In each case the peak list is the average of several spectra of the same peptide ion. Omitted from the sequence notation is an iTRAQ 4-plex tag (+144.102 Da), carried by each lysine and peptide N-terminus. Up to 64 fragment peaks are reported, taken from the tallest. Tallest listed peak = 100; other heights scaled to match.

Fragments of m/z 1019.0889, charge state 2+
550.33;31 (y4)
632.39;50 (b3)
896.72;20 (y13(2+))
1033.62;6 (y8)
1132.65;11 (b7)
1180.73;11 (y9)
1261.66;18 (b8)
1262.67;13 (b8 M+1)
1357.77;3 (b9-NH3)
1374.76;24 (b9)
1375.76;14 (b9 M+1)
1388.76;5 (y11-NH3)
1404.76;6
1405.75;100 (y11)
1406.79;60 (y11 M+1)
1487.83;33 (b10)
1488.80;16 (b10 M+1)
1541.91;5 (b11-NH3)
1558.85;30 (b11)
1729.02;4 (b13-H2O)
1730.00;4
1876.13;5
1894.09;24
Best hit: TNKPQFQEIIASTK [99%]
Elemental formula: C83[13C]9H153N22[15N]3O26
Calculated monoisotopic mass: 2036.1632 Da
Matched intensity: 92%
Protein's organism: Arabidopsis thaliana
Stretches of unproven order: N2-K3, P4-Q5, S12-K14

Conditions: Taxonomy: Arabidopsis thaliana. MS2 fragmentation method: CID. Fragment masses are of low resolution, good to about 0.5 m/z.